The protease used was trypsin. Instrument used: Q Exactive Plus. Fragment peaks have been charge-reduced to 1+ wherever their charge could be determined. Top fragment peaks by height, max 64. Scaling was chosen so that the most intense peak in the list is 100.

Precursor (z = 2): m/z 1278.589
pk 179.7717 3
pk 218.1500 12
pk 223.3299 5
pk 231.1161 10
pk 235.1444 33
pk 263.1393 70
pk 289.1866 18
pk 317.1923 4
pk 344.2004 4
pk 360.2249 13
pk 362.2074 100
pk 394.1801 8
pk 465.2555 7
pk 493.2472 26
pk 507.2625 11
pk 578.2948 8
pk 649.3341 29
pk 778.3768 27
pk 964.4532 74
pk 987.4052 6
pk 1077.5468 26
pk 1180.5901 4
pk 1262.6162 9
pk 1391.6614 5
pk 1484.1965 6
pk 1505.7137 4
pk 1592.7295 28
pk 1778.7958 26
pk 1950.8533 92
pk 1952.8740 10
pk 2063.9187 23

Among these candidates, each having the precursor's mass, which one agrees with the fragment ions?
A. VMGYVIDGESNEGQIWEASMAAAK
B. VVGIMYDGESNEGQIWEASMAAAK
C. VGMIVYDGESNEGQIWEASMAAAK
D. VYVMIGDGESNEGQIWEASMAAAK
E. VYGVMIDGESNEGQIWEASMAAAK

It's D: VYVMIGDGESNEGQIWEASMAAAK.

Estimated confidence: confident, 99%
Fragment annotation: y2 (218.1500), y3 (289.1866), y4 (360.2249), y6 (578.2948), y7 (649.3341), y10 (1077.5468), y12 (1262.6162), y13 (1391.6614), y14 (1505.7137), y19 (1950.8533), y20 (2063.9187), b2 (263.1393), b3 (362.2074), b4 (493.2472), b7 (778.3768), b9 (964.4532), b15 (1592.7295), b16 (1778.7958), b3-H2O (344.2004), a2 (235.1444), a4 (465.2555), int(VM) (231.1161), int(YVM) (394.1801), int(YVMI) (507.2625)